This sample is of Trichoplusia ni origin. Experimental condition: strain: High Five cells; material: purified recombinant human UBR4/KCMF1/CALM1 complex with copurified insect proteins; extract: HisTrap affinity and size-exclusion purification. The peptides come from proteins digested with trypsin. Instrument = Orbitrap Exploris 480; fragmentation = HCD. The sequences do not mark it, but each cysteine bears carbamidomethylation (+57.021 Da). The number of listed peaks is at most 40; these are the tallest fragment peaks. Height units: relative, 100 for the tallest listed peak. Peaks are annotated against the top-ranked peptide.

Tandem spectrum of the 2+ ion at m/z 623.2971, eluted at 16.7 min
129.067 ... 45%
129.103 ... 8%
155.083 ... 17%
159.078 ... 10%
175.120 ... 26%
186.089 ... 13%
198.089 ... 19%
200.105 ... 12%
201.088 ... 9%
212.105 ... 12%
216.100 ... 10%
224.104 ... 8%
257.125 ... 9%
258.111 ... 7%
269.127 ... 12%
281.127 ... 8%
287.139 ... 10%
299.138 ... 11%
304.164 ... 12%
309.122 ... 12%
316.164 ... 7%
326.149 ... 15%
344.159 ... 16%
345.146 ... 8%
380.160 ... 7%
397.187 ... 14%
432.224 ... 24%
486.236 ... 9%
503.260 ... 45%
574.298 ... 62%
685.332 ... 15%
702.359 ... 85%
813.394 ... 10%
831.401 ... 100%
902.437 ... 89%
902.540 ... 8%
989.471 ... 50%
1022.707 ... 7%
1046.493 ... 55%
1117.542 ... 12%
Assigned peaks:
mz,ion
175.12,y_1 +R
304.16,y_2 +E
432.22,y_3 +Q
503.26,y_4 +A
574.30,y_5 +A
702.36,y_6 +Q
831.40,y_7 +E
902.44,y_8 +A
989.47,y_9 +S
1046.49,y_10 +G
1117.54,y_11 +A
129.07,b_2 +AG
200.11,b_3 +A
257.13,b_4 +G
344.16,b_5 +S
287.14,y_2-17
486.24,y_4-17
685.33,y_6-17
813.39,y_7-18
326.15,b_5-18
397.19,b_6-18
316.16,a_5
159.08,internal SA
186.09,internal GAG
198.09,internal AGS-18
201.09,internal AE
216.10,internal AGS
258.11,internal EQ
Matches:
1) AGAGSAEQAAQER (almost certain, 99%)
Mods: none | Formula: C48H80N18O21 | Error: +4.1 ppm | Cleavages seen: 11 of 12 | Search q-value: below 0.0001 | Protein match: Phosphatase and actin regulator 1 isoform X1 (LOC113504419, A0A7E5WP88) | Residues whose order the peaks leave open: A1-G2